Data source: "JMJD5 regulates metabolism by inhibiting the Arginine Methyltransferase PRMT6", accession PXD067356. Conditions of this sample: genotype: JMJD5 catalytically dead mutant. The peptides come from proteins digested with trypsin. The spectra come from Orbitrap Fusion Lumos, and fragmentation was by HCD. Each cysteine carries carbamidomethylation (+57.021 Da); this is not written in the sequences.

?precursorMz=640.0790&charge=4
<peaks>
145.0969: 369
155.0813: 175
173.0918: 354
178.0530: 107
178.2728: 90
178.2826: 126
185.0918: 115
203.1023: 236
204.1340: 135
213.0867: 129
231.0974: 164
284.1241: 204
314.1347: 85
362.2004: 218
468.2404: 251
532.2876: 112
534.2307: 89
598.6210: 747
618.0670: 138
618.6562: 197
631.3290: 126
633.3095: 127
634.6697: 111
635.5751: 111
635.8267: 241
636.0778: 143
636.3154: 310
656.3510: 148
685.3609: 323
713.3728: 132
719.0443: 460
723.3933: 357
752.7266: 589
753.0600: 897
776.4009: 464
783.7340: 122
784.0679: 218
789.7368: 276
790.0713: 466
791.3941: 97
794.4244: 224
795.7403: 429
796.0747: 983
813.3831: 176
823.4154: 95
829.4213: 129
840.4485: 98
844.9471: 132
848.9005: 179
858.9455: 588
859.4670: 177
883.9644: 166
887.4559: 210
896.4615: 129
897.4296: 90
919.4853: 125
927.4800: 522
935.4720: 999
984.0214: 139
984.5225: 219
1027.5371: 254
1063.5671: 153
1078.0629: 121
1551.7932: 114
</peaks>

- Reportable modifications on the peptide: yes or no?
  None to report.

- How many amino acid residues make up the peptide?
  Residues: 22.

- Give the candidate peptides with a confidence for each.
  1. ATETTSLSSKPEYVKPDFRWSK (prob. 0.99)

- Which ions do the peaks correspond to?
  - 145.0969: a_2
- 155.0813: b_2-H2O
- 173.0918: b_2
- 185.0918: int(PD-CO)
- 203.1023: int(TT)
- 213.0867: int(PD)
- 231.0974: int(TE)
- 284.1241: b_3-H2O
- 362.2004: y_5^2
- 468.2404: y_7^2
- 532.2876: y_8^2
- 618.6562: y_15^3
- 635.5751: parent-H2O^4
- 635.8267: parent-NH3^4
- 636.0778: parent-NH3^4 13C
- 656.3510: y_16^3
- 685.3609: y_17^3
- 719.0443: y_18^3
- 723.3933: y_5
- 752.7266: y_19^3
- 753.0600: y_19^3 13C
- 776.4009: y_12^2
- 795.7403: y_20^3
- 796.0747: y_20^3 13C
- 829.4213: y_21^3
- 840.4485: y_13^2
- 883.9644: y_14^2
- 927.4800: y_15^2
- 935.4720: y_7
- 984.0214: y_16^2
- 984.5225: y_16^2 13C
- 1027.5371: y_17^2
- 1063.5671: y_8
- 1078.0629: y_18^2
- 1551.7932: y_12

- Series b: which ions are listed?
  b2.

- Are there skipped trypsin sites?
  It contains 1, located after R19.

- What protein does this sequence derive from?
  Centrosomal protein of 192 kDa (CEP192, Q8TEP8, Homo sapiens), residues 1117 to 1138.

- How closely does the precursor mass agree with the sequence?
  Since the calculated m/z is 640.0788, the error works out to +0.3 ppm.